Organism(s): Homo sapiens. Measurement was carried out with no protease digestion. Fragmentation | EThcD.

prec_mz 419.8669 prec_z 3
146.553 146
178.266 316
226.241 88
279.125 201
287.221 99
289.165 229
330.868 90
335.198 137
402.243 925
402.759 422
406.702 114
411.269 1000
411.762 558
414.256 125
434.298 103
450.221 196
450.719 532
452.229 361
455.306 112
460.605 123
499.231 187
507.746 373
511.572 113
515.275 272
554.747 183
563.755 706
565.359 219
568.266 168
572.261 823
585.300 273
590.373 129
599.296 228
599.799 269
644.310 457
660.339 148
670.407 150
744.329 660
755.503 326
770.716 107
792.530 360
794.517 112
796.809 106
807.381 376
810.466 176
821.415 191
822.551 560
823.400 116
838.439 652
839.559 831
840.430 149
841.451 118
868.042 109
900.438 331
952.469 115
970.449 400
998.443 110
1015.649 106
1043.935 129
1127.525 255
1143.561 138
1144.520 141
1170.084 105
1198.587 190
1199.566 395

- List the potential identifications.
  #1 DRYYERNEL, 99%

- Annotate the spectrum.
  572.261 -> c8++, 563.755 -> b8++, 744.329 -> c5, 450.719 -> c6++, 644.310 -> z5, 970.449 -> z7, 807.381 -> z6, 507.746 -> c7++, 452.229 -> c3, 900.438 -> c6, 515.275 -> z4, 289.165 -> c2, 499.231 -> b7++, 554.747 -> b8-H2O++, 660.339 -> y5, 823.400 -> y6

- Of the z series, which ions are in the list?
  z4, z5, z6 and z7.